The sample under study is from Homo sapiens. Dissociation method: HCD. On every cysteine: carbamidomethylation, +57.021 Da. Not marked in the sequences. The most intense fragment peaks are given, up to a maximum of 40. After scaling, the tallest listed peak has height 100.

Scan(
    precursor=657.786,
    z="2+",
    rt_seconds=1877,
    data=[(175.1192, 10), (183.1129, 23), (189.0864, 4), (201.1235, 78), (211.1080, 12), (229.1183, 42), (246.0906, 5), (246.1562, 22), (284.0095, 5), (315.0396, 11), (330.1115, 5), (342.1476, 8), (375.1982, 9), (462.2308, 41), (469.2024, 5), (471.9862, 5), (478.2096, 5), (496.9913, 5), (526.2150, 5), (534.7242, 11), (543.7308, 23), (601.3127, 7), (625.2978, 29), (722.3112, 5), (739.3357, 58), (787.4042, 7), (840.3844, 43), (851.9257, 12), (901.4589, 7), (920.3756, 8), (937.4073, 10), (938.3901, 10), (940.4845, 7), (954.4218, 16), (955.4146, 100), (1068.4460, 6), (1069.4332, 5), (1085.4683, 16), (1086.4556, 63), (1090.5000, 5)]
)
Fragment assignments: 175.1192 y1+ +R, 246.1562 y2+ +A, 375.1982 y3+ +E, 462.2308 y4+ +S, 625.2978 y5+ +Y, 739.3357 y6+ +N, 840.3844 y7+ +T, 955.4146 y8+ +N(+0.98), 478.2096 y8++, 1086.4556 y9+ +M, 543.7308 y9++, 229.1183 b2+ +EV, 722.3112 y6-NH3+, 937.4073 y8-H2O+, 938.3901 y8-NH3+, 469.2024 y8-H2O++, 1068.4460 y9-H2O+, 534.7242 y9-H2O++, 211.1080 b2-H2O+, 342.1476 b3-H2O+, 201.1235 a2+
Peptide: EVMN(+0.98)TNYSEAR
How sure: confident, 99%
Theoretical neutral mass: 1313.5558 Da
Matched intensity: 79%
Cleavages seen: 9 of 10
From protein: Transmembrane protein 51 (TMEM51, Q9NW97)
Precursor neutral mass: 1313.557 Da